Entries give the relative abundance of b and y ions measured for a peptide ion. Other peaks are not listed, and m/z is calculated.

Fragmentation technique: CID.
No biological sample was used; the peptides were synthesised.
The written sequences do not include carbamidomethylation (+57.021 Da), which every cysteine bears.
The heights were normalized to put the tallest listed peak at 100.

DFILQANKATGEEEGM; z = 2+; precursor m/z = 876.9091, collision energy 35
263.103 5 b2
336.122 5 y3
376.187 20 b3
465.165 19 y4
465.756 6 b8²⁺
476.208 1 y9²⁺
489.271 12 b4
501.274 2 b9²⁺
533.229 1 y10²⁺
568.748 7 y11²⁺
580.309 7 b11²⁺
594.208 8 y5
617.329 12 b5
632.777 6 y12²⁺
644.830 7 b12²⁺
651.229 33 y6
688.366 23 b6
689.319 17 y13²⁺
709.352 43 b13²⁺
745.861 87 y14²⁺
752.277 46 y7
773.873 68 b14²⁺
802.409 100 b7
819.396 68 y15²⁺
823.314 21 y8
930.504 15 b8
951.409 12 y9
1001.541 52 b9
1065.452 17 y10
1102.589 65 b10
1136.489 20 y11
1159.611 14 b11
1264.547 13 y12
1288.653 52 b12
1377.631 11 y13
1417.696 17 b13

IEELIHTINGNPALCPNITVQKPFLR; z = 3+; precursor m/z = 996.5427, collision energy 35
288.203 2 y2
372.177 8 b3
394.742 1 y6²⁺
485.261 14 b4
494.801 2 y8²⁺
532.324 31 y4
551.343 5 y9²⁺
560.803 2 b10²⁺
598.345 6 b5
608.364 4 y10²⁺
617.825 5 b11²⁺
656.890 48 y11²⁺
660.419 16 y5
666.351 5 b12²⁺
701.870 12 b13²⁺
735.404 14 b6
736.906 27 y12²⁺
758.412 5 b14²⁺
788.478 24 y6
793.448 12 y13²⁺
828.966 3 y14²⁺
836.451 15 b7
838.427 8 b15²⁺
877.493 46 y15²⁺
886.954 3 b16²⁺
887.546 13 y7
934.514 6 y16²⁺
943.975 3 b17²⁺
949.535 15 b8
963.025 29 y17²⁺
988.594 29 y8
1000.517 2 b18²⁺
1020.046 36 y18²⁺
1051.041 4 b19²⁺
1063.578 12 b9
1076.588 34 y19²⁺
1100.575 3 b20²⁺
1101.678 10 y9
1120.600 6 b10
1127.112 59 y20²⁺
1164.604 3 b21²⁺
1195.642 100 y21²⁺
1215.721 7 y10
1228.652 6 b22²⁺
1234.643 38 b11
1252.184 5 y22²⁺
1277.178 2 b23²⁺
1308.726 3 y23²⁺
1312.774 89 y11
1331.695 3 b12
1350.713 2 b24²⁺
1373.247 2 y24²⁺
1402.733 9 b13
1407.255 1 b25²⁺
1472.804 33 y12
1515.817 23 b14
1585.888 9 y13
1656.925 2 y14
1675.847 16 b15
1753.978 2 y15

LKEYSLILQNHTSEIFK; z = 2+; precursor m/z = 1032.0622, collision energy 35
294.181 2 y2
371.229 3 b3
407.265 9 y3
534.292 3 b4
536.308 10 y4
552.278 2 y9²⁺
621.324 7 b5
623.340 11 y5
665.362 2 y11²⁺
720.896 4 b12²⁺
721.904 2 y12²⁺
724.388 17 y6
734.408 23 b6
764.412 3 b13²⁺
765.420 4 y13²⁺
828.933 12 b14²⁺
846.951 22 y14²⁺
847.492 63 b7
861.446 25 y7
885.475 32 b15²⁺
911.473 35 y15²⁺
959.009 66 b16²⁺
960.576 49 b8
975.489 61 y8
1088.635 31 b9
1103.548 40 y9
1202.678 11 b10
1216.632 100 y10
1329.716 45 y11
1339.737 15 b11
1440.785 11 b12
1442.800 19 y12
1527.817 4 b13
1529.832 19 y13
1656.859 12 b14
1692.896 7 y14
1769.943 18 b15
1821.938 4 y15
1917.012 2 b16